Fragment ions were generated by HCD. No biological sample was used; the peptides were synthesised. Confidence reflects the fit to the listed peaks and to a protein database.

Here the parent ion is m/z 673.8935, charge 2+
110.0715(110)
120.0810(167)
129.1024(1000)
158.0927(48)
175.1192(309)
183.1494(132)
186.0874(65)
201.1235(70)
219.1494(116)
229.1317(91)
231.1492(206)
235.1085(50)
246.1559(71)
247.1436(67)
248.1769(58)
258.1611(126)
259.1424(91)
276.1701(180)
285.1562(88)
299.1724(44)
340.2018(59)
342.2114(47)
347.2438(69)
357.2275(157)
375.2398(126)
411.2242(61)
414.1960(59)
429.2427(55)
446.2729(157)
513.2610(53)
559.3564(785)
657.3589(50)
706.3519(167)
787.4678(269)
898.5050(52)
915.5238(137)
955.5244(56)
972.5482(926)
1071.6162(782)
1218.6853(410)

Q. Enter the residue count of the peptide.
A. 12 residues long.

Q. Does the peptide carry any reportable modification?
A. Negative.

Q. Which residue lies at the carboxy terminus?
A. Arginine [R].

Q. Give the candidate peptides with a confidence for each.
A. {"KFVGQLDISIAR": "99%"}

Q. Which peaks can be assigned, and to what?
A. 120.0810 -> F immonium, 158.0927 -> y1-NH3, 175.1192 -> y1, 186.0874 -> internal GQ, 201.1235 -> internal IS, 219.1494 -> internal FV-CO, 229.1317 -> y2-NH3, 246.1559 -> y2, 247.1436 -> internal FV, 248.1769 -> a2, 258.1611 -> b2-H2O, 259.1424 -> b2-NH3, 276.1701 -> b2, 285.1562 -> internal VGQ, 299.1724 -> internal GQL, 342.2114 -> y3-NH3, 347.2438 -> a3, 357.2275 -> b3-H2O, 375.2398 -> b3, 414.1960 -> internal GQLD, 429.2427 -> y4-NH3, 446.2729 -> y4, 559.3564 -> y5, 657.3589 -> y6-NH3, 787.4678 -> y7, 898.5050 -> y8-NH3, 915.5238 -> y8, 955.5244 -> y9-NH3, 972.5482 -> y9, 1071.6162 -> y10, 1218.6853 -> y11

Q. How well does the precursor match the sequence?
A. The computed m/z is 673.8932; the error is therefore +0.5 ppm.

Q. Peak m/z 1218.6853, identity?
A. The m/z 1218.6853 peak is y11, meaning the last 11 residues (FVGQLDISIAR), charge 1+.

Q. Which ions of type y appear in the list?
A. y1, y2, y4, y5, y7, y8, y9, y10 and y11.

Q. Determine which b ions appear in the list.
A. b2 and b3.